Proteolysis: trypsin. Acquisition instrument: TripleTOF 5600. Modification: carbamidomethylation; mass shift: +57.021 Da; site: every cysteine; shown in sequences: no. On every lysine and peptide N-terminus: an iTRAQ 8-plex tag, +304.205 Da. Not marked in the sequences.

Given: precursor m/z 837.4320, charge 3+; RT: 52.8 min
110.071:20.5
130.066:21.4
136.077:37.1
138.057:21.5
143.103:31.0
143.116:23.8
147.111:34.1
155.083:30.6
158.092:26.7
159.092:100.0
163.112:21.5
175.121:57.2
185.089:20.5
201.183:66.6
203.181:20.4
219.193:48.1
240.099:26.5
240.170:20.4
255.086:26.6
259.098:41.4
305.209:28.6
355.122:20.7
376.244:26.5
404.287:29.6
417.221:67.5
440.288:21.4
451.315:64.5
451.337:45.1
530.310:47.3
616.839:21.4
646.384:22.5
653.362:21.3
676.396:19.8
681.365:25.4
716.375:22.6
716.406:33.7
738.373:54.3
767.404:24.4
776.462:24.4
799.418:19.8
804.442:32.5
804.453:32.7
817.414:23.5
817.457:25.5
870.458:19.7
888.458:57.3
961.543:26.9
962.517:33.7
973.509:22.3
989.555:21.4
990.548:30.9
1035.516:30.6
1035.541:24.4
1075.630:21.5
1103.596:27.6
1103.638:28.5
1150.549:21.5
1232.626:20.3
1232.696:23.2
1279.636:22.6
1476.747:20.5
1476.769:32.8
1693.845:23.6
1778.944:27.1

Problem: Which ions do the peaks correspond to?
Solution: 175.121 y1 | 417.221 y4 | 530.310 y5 | 716.375 y6 | 888.458 y8 | 1035.541 y9 | 1150.549 y10 | 404.287 b1 | 804.453 b4 | 990.548 b5 | 1103.596 b6 | 616.839 b7(2+) | 738.373 b9(2+) | 1693.845 b11 | 158.092 y1-NH3 | 799.418 y7-H2O | 870.458 y8-H2O | 973.509 b5-NH3 | 776.462 a4 | 159.092 immonium W

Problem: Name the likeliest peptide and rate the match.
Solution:
* VRDEWLEQDFATWIGANR [confident]

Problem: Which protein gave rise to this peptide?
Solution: Uncharacterized protein (Ahy_B04g071847, A0A444ZLV0), residues 126 to 143 (shared; other genes: 5).